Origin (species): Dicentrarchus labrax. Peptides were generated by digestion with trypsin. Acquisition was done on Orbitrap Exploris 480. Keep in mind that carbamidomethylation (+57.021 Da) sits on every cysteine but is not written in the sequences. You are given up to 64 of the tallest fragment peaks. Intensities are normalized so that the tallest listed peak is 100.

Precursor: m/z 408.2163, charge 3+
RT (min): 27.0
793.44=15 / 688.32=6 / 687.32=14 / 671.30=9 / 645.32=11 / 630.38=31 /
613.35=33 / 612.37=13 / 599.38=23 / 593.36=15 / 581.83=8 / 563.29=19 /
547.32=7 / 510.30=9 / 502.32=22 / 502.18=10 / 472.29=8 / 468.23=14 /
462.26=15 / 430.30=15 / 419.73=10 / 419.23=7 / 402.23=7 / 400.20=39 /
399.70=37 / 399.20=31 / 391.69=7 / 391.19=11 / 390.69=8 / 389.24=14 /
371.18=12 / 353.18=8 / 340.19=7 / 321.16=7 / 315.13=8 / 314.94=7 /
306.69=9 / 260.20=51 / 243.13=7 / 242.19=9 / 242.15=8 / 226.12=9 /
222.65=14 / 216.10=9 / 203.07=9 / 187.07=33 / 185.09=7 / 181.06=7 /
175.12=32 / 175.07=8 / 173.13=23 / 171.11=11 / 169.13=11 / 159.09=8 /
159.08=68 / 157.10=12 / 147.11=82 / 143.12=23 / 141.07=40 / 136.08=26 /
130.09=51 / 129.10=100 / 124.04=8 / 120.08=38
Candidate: PSDSDKYGIIK
P(correct): 0.99
Formula: C54H87N13O19; Theoretical neutral mass: 1221.6241 Da; Explained intensity: 33%; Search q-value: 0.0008; Neutral mass: 1221.627 Da; Peptide ends: one end was not made by the enzyme; Order taken from the database: S4-D5, G8-I9
Peaks accounted for: 147.11 is y1 | 260.20 is y2 | 430.30 is y4 | 593.36 is y5 | 462.26 is y8++ | 563.29 is y10++ | 185.09 is b2 | 502.18 is b5 | 129.10 is y1-H2O | 130.09 is y1-NH3 | 242.19 is y2-H2O | 157.10 is a2 | 136.08 is imm. Y